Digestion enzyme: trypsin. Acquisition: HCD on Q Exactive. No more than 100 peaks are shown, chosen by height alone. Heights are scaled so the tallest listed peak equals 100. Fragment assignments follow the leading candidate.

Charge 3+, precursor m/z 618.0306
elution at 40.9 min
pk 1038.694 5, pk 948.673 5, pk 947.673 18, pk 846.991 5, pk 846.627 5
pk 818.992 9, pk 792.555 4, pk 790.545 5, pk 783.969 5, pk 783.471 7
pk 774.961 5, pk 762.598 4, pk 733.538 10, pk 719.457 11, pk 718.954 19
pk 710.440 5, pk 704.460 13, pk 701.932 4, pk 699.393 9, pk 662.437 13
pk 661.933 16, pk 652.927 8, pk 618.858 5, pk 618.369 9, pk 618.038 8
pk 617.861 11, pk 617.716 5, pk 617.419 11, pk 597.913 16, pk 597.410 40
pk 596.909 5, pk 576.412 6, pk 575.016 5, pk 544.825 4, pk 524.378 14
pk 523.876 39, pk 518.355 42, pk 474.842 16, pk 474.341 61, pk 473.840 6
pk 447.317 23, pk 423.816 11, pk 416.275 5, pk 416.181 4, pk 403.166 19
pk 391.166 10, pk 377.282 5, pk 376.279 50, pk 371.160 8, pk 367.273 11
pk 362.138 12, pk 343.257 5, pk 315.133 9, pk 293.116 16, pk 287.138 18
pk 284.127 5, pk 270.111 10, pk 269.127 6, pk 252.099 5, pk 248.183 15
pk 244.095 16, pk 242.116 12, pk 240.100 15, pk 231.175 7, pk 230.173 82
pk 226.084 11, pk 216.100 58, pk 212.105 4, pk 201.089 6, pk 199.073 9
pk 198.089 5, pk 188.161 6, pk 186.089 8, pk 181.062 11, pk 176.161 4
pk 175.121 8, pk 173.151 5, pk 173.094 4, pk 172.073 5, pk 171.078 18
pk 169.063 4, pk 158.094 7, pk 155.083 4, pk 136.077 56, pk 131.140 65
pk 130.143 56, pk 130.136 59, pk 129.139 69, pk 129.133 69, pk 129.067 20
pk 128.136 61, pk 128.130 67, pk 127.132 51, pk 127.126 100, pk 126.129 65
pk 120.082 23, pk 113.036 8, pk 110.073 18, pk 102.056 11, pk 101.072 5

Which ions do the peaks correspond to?
102.06 -> E immonium | 120.08 -> F immonium | 126.13 -> tag reporter | 127.13 -> tag reporter | 127.13 -> tag reporter | 128.13 -> tag reporter | 128.14 -> tag reporter | 129.13 -> tag reporter | 129.14 -> tag reporter | 130.14 -> tag reporter | 130.14 -> tag reporter | 131.14 -> tag reporter | 158.09 -> NA-CO internal | 173.09 -> AE-CO internal | 186.09 -> NA internal | 198.09 -> b2-H2O | 199.07 -> b2-NH3 | 201.09 -> AE internal | 216.10 -> b2 | 226.08 -> EN-H2O internal | 230.17 -> cleaved tag | 231.18 -> cleaved tag isotope | 244.10 -> EN internal | 269.13 -> b3-H2O | 270.11 -> b3-NH3 | 287.14 -> b3 | 315.13 -> NAE internal | 367.27 -> y2++ | 376.28 -> y1 | 377.28 -> y1 isotope | 391.17 -> NEF internal | 416.18 -> b4 | 423.82 -> y3++ | 474.34 -> y4++ | 474.84 -> y4++ isotope | 523.88 -> y5++ | 524.38 -> y5++ isotope | 597.41 -> y6++ | 597.91 -> y6++ isotope | 652.93 -> y7-H2O++ | 661.93 -> y7++ | 662.44 -> y7++ isotope | 710.44 -> y8-NH3++ | 718.95 -> y8++ | 719.46 -> y8++ isotope | 733.54 -> y2 | 774.96 -> y9-NH3++ | 783.47 -> y9++ | 783.97 -> y9++ isotope | 818.99 -> y10++ | 846.63 -> y3 | 947.67 -> y4 | 948.67 -> y4 isotope

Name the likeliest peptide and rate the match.
TNAENEFVTIK[TMT6plex]K[TMT6plex]
Estimated confidence: near certain, 99%
Next best: none found